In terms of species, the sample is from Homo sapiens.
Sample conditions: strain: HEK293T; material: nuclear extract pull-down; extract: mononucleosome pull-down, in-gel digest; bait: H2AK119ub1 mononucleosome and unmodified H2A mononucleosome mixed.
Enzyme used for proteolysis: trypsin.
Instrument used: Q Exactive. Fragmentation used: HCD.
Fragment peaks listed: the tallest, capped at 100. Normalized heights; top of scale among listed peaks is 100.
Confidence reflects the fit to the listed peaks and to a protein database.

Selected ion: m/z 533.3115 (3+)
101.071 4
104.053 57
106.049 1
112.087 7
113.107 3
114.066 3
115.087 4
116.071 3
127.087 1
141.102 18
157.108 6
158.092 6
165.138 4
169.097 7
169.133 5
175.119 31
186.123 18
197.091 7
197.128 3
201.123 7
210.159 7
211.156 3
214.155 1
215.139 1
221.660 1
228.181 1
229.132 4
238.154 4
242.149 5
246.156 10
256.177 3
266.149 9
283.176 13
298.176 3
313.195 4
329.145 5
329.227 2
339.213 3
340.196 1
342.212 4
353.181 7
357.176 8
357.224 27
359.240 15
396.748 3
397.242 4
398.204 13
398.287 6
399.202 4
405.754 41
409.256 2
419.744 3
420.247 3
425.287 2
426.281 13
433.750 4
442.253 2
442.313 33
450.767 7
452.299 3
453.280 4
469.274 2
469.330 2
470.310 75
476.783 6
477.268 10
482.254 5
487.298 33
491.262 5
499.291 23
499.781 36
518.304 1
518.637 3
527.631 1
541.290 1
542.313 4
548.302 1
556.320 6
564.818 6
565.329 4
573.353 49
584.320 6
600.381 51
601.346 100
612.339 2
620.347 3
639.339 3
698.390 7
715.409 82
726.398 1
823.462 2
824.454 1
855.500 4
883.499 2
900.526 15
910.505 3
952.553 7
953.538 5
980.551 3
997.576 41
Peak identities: 175.12 [y1], 246.16 [y2], 359.24 [y3], 487.30 [y4], 600.38 [y5], 715.41 [y6], 900.53 [y7], 450.77 [y7++], 997.58 [y8], 499.29 [y8++], 564.82 [y9++], 256.18 [b2], 357.22 [b3], 470.31 [b4], 601.35 [b5], 499.78 [b8++], 556.32 [b9++], 620.35 [b10++], 157.11 [y1-H2O], 158.09 [y1-NH3], 229.13 [y2-NH3], 342.21 [y3-NH3], 883.50 [y7-NH3], 442.25 [y7-NH3++], 339.21 [b3-H2O], 340.20 [b3-NH3], 452.30 [b4-H2O], 453.28 [b4-NH3], 584.32 [b5-NH3], 433.75 [b7-NH3++], 491.26 [b8-NH3++], 228.18 [a2], 329.23 [a3], 442.31 [a4], 573.35 [a5], 527.63 [p-NH3+++], 197.13 [internal TI-H2O], 201.12 [internal VT], 214.16 [internal IQ-CO], 215.14 [internal TI], 242.15 [internal IQ], 283.18 [internal PK(+57.02)], 357.18 [internal DIQ], 398.20 [internal PK(+57.02)D], 101.07 [Imm-Q], 104.05 [Imm-M], 112.09 [Imm-R-NH3]
Putative peptide: RVTIMPK(+57.02)DIQLAR
Reliability: good, 90%
Elemental formula: C69H124N22O19S; Calculated mass: 1596.9134 Da; Share of listed intensity explained: 75%; Bond coverage: 11 of 12; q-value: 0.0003; Observed mass: 1596.913 Da; Order taken from the database: R1-V2